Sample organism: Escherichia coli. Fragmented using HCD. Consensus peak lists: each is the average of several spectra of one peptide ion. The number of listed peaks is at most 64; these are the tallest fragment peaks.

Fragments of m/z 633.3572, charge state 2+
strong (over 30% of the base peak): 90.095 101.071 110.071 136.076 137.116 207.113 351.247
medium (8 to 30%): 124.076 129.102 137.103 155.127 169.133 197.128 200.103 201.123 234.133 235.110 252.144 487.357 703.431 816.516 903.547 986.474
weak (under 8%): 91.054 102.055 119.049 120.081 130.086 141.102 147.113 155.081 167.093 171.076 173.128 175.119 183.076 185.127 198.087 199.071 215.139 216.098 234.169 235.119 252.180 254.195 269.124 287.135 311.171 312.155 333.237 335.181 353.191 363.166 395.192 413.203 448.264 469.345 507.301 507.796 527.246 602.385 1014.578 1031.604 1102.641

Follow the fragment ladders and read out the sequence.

Neutral precursor mass: 1264.700 Da, from m/z 633.3572 at charge 2+.

With water plus a proton (19.018) as the starting point, the y ladder from the C-terminus reads:
y1 155.127: +136.109 = K(+8.01)
y2 254.195: +99.068 = V
y3 351.247: +97.052 = P
y4 487.357: +136.110 = K(+8.01)
y5 602.385: +115.028 = D
y6 703.431: +101.046 = T
y7 816.516: +113.085 = L/I
y8 903.547: +87.031 = S
y9 1031.604: +128.057 = Q
y10 1102.641: +71.037 = A
Delta (MH+ - last y): 163.07 = Y

b ladder (N-terminus first), start = proton (1.007):
b2 235.110: +234.103 = a gap (could be A + Y, or F + S, or H + P, in either order)
b3 363.166: +128.056 = Q

The matching peptide is YAQSLTDK(+8)PVK(+8); 1264.700 Da is its calculated mass. Telling L from I takes more than these masses.

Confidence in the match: 99%
Fragment matches:
101.071  immonium Q
136.076  immonium Y
137.116  y1-H2O
155.127  y1
169.133  PV-CO internal
173.128  SL-CO internal
197.128  PV internal
198.087  QS-H2O internal
200.103  AQ internal
201.123  SL internal
207.113  a2
215.139  LT internal
216.098  QS internal
234.169  K(+8)P internal
235.110  b2
252.144  DK(+8) internal
254.195  y2
269.124  AQS-H2O internal
287.135  AQS internal
333.237  y3-H2O
335.181  TDK(+8)-H2O internal
351.247  y3
353.191  TDK(+8) internal
363.166  b3
448.264  DK(+8)PV internal
469.345  y4-H2O
487.357  y4
507.301  y9-H2O++
507.796  y9-NH3++
602.385  y5
703.431  y6
816.516  y7
903.547  y8
1014.578  y9-NH3
1031.604  y9
1102.641  y10